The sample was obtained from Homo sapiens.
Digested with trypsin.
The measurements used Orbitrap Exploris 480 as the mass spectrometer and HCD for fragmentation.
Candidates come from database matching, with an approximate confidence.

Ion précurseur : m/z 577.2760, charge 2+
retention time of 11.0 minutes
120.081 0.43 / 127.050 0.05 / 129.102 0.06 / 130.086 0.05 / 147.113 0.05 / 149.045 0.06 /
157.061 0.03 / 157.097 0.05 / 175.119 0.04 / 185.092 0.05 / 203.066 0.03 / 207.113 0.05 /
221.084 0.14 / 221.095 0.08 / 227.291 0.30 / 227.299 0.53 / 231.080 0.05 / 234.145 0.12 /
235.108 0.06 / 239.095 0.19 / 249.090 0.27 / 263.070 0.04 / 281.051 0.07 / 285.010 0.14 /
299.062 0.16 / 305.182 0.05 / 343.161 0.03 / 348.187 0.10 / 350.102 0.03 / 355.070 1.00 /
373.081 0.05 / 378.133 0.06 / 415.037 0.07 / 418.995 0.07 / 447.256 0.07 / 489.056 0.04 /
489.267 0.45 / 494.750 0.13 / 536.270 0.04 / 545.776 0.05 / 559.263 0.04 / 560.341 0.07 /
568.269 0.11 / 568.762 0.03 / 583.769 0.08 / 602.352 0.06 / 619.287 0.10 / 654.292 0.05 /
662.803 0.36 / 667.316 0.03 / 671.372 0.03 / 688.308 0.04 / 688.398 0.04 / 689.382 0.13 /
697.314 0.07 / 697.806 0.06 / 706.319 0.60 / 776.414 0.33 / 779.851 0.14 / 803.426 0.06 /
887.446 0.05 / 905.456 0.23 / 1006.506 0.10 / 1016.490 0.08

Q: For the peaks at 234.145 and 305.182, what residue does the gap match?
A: The separation is 71.037, consistent with alanine (A) at residue mass 71.037.

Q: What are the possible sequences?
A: M[Oxidation]TESSLPSASK (confidence 0.99)

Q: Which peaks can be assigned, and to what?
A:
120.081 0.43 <?> / 127.050 0.05 <?> / 129.102 0.06 <y1-H2O+> / 130.086 0.05 <y1-NH3+> / 147.113 0.05 <y1+> / 149.045 0.06 <?> /
157.061 0.03 <?> / 157.097 0.05 <?> / 175.119 0.04 <?> / 185.092 0.05 <b2-CH4SO+> / 203.066 0.03 <?> / 207.113 0.05 <?> /
221.084 0.14 <?> / 221.095 0.08 <a2+> / 227.291 0.30 <?> / 227.299 0.53 <?> / 231.080 0.05 <b2-H2O+> / 234.145 0.12 <y2+> /
235.108 0.06 <?> / 239.095 0.19 <?> / 249.090 0.27 <b2+> / 263.070 0.04 <?> / 281.051 0.07 <?> / 285.010 0.14 <?> /
299.062 0.16 <?> / 305.182 0.05 <y3+> / 343.161 0.03 <internal PSAS> / 348.187 0.10 <?> / 350.102 0.03 <?> / 355.070 1.00 <?> /
373.081 0.05 <?> / 378.133 0.06 <b3+> / 415.037 0.07 <?> / 418.995 0.07 <?> / 447.256 0.07 <?> / 489.056 0.04 <?> /
489.267 0.45 <y5+> / 494.750 0.13 <y10-H2O++> / 536.270 0.04 <?> / 545.776 0.05 <?> / 559.263 0.04 <?> / 560.341 0.07 <?> /
568.269 0.11 <prec-H2O++> / 568.762 0.03 <prec-NH3++> / 583.769 0.08 <?> / 602.352 0.06 <y6+> / 619.287 0.10 <?> / 654.292 0.05 <?> /
662.803 0.36 <?> / 667.316 0.03 <?> / 671.372 0.03 <y7-H2O+> / 688.308 0.04 <?> / 688.398 0.04 <?> / 689.382 0.13 <y7+> /
697.314 0.07 <?> / 697.806 0.06 <?> / 706.319 0.60 <?> / 776.414 0.33 <y8+> / 779.851 0.14 <?> / 803.426 0.06 <?> /
887.446 0.05 <y9-H2O+> / 905.456 0.23 <y9+> / 1006.506 0.10 <y10+> / 1016.490 0.08 <?>
Likely co-fragmented peptide: SDM[Oxidation]DQIVNSK (2+), giving b2+ 203.07, y3+ 348.19, b3+ 350.10, y4+ 447.26, y5+ 560.34, y6+ 688.40, y7+ 803.43